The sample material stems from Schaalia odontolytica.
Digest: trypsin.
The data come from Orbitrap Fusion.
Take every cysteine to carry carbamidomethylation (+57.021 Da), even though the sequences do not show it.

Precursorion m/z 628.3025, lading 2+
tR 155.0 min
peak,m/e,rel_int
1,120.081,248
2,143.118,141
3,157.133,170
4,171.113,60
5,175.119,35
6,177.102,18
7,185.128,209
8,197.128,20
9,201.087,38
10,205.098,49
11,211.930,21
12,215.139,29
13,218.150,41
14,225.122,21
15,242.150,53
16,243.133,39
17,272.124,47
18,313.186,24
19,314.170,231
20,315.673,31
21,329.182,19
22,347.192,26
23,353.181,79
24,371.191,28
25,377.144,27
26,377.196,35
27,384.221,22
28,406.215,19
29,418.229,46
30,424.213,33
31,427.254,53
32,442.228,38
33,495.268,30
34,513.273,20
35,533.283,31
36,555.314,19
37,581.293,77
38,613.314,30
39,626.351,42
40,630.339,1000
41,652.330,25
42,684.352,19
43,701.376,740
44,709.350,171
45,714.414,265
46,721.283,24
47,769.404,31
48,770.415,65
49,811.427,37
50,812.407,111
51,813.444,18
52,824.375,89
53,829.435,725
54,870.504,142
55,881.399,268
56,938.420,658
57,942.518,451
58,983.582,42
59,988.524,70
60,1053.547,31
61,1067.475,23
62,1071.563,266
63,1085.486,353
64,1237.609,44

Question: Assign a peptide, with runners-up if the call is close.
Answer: GIFGGDGAYAEAK 0.99

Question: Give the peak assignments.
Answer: {"120.08": "imm F", "143.12": "a_2", "171.11": "b_2", "218.15": "y_2", "272.12": "int. AEA", "329.18": "y_3-H2O", "347.19": "y_3", "377.14": "int. FGGD", "418.23": "y_4", "581.29": "y_5", "652.33": "y_6", "709.35": "y_7", "824.38": "y_8", "881.40": "y_9", "938.42": "y_10", "1067.48": "y_11-H2O", "1085.49": "y_11"}

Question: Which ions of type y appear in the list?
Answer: y2, y3, y4, y5, y6, y7, y8, y9, y10 and y11.

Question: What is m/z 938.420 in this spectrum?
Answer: m/z: 938.420 | Ion: y_10 | Description: the last 10 residues (GGDGAYAEAK), charge 1+

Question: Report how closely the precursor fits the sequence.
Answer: Referenced to the computed m/z of 628.3013, the error is +1.9 ppm.